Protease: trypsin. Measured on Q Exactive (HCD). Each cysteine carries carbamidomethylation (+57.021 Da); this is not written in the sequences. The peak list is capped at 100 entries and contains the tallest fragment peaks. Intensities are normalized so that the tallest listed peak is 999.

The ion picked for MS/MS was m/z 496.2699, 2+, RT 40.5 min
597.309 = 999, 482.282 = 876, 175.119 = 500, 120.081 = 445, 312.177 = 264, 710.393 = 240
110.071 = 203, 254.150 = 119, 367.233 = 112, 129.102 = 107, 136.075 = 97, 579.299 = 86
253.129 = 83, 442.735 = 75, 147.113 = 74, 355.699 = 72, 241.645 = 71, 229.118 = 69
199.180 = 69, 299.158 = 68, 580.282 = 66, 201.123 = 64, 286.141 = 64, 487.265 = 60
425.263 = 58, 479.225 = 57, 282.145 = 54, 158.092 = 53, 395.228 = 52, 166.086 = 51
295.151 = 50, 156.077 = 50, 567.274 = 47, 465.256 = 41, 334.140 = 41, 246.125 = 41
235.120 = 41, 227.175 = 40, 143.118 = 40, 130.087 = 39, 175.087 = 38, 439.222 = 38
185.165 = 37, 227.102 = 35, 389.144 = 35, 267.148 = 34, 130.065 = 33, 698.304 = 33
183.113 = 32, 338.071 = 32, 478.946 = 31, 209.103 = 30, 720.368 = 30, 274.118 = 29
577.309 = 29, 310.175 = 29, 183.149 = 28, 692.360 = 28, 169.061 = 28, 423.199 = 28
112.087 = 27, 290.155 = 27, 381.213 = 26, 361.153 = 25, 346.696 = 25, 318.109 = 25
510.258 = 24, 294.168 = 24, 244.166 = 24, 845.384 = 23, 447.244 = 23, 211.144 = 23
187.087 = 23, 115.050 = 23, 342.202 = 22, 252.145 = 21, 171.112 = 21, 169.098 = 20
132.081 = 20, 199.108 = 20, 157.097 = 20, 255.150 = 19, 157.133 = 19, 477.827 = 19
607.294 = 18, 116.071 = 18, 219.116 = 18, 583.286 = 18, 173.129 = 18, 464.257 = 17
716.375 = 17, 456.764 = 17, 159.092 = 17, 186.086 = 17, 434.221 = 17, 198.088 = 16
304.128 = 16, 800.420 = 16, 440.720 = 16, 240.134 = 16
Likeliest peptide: [Gln->pyro-Glu]-QGLLDGLHR [0.99]
Formula: C43H70N14O13; Matched intensity: 66%; Bonds covered: 7 of 8; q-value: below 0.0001; Measured neutral mass: 990.525 Da
Fragment assignments: imm(H) 110.071, imm(R-NH3) 112.087, int. GL-CO 143.118, y1-NH3 158.092, b2 169.061, int. GL 171.112, y1 175.119, int. LL-CO 199.180, int. LD-CO 201.123, int. LL 227.175, int. LD 229.118, y4^2 241.645, a3 254.150, b3 282.145, int. LDG 286.141, y5-H2O^2 290.155, y2-H2O 294.168, y2-NH3 295.151, y5^2 299.158, y2 312.177, int. LLD 342.202, y6-H2O^2 346.696, y6^2 355.699, a4 367.233, b4 395.228, int. DGLH 423.199, y3 425.263, y4-NH3 465.256, y4 482.282, p-H2O^2 487.265, b5 510.258, b6 567.274, y5-H2O 579.299, y5-NH3 580.282, y5 597.309, y6 710.393